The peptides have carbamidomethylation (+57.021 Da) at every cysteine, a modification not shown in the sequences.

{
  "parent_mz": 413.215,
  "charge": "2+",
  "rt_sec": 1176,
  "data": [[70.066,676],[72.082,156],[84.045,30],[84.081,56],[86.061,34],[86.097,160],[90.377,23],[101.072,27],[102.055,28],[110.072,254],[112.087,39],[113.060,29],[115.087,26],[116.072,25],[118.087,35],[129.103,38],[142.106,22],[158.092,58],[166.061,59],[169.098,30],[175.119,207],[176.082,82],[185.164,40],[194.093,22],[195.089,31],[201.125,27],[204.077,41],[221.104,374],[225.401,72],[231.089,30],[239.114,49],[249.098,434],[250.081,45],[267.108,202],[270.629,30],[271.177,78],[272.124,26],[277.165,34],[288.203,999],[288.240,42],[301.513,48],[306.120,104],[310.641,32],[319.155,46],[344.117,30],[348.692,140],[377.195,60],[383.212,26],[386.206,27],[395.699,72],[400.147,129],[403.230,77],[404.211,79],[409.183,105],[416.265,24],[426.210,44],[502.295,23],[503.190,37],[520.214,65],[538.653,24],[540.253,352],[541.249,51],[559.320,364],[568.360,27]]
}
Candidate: EHGVDLR (99%)
Mods: none
Formula: C34H56N12O12
Bond coverage: 6 of 6
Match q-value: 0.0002
Interpreted peaks: 288.203: y2 | 249.098: b2-H2O | 559.320: y5 | 110.072: immonium H | 175.119: y1 | 267.108: b2 | 86.097: immonium L/I | 72.082: immonium V | 348.692: y6(2+) | 409.183: HGVD internal | 306.120: b3-H2O | 404.211: prec-H2O(2+) | 271.177: y2-NH3 | 403.230: y3 | 520.214: b5-H2O | 158.092: y1-NH3 | 239.114: a2 | 112.087: immonium R-NH3 | 195.089: HG internal | 84.045: immonium E-H2O | 102.055: a1 | 386.206: y3-NH3 | 272.124: GVD internal | 502.295: y4

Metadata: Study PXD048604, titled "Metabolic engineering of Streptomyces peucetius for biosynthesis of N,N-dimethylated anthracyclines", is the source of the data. Biological source: Streptomyces peucetius subsp. caesius. Enzymatic digestion was performed using trypsin. Instrument and fragmentation method: Q Exactive HF, HCD.